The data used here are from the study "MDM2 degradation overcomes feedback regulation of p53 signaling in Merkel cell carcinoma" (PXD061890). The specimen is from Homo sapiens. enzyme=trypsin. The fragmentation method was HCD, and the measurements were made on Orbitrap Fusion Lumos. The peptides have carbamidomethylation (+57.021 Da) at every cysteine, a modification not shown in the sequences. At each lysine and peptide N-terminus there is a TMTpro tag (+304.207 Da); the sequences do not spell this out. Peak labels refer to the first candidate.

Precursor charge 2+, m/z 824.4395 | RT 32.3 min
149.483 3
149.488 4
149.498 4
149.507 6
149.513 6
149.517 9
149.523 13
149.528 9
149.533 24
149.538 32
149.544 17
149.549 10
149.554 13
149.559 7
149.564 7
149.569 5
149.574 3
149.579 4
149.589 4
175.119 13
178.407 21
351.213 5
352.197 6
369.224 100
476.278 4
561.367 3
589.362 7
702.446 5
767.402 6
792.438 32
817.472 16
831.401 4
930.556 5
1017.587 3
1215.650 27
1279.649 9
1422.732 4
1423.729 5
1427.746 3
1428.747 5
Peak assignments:
175.119 → y1
351.213 → y3-H2O
352.197 → y3-NH3
369.224 → y3
476.278 → b2
561.367 → a3
589.362 → b3
702.446 → b4
767.402 → y7-CH4SO
792.438 → prec-CH4SO^2
817.472 → b5
831.401 → y7
930.556 → b6
1017.587 → b7
1215.650 → b9-CH4SO
1279.649 → b9
Proposed peptide: GNIIDLSM[Oxidation]DPPR
Estimated confidence: 99%
Chemical formula: C64[13C]7H119N17[15N]2O23S | Backbone bonds with an ion: 8 of 11 | Observed mass: 1646.864 Da | Order not fixed by the main ion series: G1-N2, M8-D9